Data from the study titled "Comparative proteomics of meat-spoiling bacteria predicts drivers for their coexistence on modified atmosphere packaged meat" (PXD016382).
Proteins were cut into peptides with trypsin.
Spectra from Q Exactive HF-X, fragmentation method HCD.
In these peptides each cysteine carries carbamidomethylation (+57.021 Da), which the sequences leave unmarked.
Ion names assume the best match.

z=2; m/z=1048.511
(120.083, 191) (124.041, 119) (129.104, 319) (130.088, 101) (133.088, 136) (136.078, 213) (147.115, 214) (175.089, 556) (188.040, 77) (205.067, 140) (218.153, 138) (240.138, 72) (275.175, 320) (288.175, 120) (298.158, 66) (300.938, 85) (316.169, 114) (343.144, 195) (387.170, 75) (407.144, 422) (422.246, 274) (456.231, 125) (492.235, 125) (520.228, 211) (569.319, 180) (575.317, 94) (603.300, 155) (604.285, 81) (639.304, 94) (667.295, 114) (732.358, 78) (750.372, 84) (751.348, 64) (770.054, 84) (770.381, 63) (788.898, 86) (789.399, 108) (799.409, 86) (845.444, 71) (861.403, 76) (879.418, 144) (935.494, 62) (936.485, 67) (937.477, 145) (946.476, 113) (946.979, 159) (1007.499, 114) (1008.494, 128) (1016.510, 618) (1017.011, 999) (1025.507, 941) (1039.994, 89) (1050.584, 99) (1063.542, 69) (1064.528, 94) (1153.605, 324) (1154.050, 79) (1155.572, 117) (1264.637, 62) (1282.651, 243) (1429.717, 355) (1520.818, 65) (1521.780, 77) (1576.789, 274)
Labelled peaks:
- y1, 147.115
- y2, 218.153
- y3, 275.175
- y4, 422.246
- y5, 569.319
- y7, 799.409
- y9, 1025.507
- y10, 1153.605
- y11, 1282.651
- y15++, 946.476
- b2, 205.067
- y1-H2O, 129.104
- y1-NH3, 130.088
- y9-H2O, 1007.499
- y11-H2O, 1264.637
- y15-H2O++, 937.477
- b6-CH4SO, 750.372
- b7-CH4SO, 879.418
- precursor-CH4SO++, 1016.510
- precursor-NH3++, 1039.994
- imm F, 120.083
- imm Y, 136.078
- y15++ isotope, 946.979
- y9-H2O isotope, 1008.494
- precursor-CH4SO++ isotope, 1017.011
Top hit: GM[+15.9949]WLFYEKPETEFFGAK
Probability correct: 0.85
Also possible: GM[+15.9949]WLYFEKPETEFFGAK (0.10)
These differ by one swap of neighbours.
Explained intensity: 56% | Backbone bonds with an ion: 10 of 16 | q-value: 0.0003 | Order taken from the database: G1-M2, W3-Y6, P9-E10, T11-E12